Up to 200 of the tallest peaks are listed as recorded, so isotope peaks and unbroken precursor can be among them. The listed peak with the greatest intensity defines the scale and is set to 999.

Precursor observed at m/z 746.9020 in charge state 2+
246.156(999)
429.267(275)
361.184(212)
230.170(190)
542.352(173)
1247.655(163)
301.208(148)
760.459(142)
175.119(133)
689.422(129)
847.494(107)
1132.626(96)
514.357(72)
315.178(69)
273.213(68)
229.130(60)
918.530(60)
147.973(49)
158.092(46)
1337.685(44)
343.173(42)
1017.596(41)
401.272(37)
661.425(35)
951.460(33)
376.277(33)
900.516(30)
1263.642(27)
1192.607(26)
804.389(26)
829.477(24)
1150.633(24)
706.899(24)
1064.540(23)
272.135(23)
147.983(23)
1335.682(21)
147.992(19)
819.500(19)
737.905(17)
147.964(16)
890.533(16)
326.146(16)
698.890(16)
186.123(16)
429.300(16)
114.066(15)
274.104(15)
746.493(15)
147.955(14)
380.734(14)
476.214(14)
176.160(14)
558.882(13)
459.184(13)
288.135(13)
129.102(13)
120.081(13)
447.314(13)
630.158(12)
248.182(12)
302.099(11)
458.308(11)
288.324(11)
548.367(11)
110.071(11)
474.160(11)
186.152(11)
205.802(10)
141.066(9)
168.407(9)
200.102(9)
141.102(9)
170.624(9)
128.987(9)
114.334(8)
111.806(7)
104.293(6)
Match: (tmt)-AQIFASAVDN(deam)AR (confidence 99%)
Chemical formula: C62[13C]4H106N17[15N]O21
Theoretical neutral mass: 1491.7884 Da
Intensity explained: 82%
Bond coverage: 11 of 11
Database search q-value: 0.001
Observed mass: 1491.789 Da
Residues whose order the peaks leave open: none
Identified fragments: imm(F) = 120.081 | y1-NH3 = 158.092 | y1 = 175.119 | y2-NH3 = 229.130 | cleaved tag = 230.170 | y2 = 246.156 | a1 = 273.213 | b1 = 301.208 | int DN(deam)A = 302.099 | y3-H2O = 343.173 | y3 = 361.184 | a2 = 401.272 | b2 = 429.267 | y4-NH3 = 459.184 | y4 = 476.214 | a3 = 514.357 | b3 = 542.352 | a4 = 661.425 | b4 = 689.422 | precursor-H2O²⁺ = 737.905 | b5 = 760.459 | y8 = 804.389 | a6 = 819.500 | b6-H2O = 829.477 | b6 = 847.494 | a7 = 890.533 | b7-H2O = 900.516 | b7 = 918.530 | y9 = 951.460 | b8 = 1017.596 | y10 = 1064.540 | b9 = 1132.626 | y11 = 1192.607 | b10 = 1247.655

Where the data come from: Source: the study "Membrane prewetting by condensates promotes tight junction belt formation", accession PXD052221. Source species: Canis lupus familiaris. Conditions of this sample: strain: MDCK-II. The digestion used trypsin. Measurements were performed with Orbitrap Fusion Lumos as the instrument.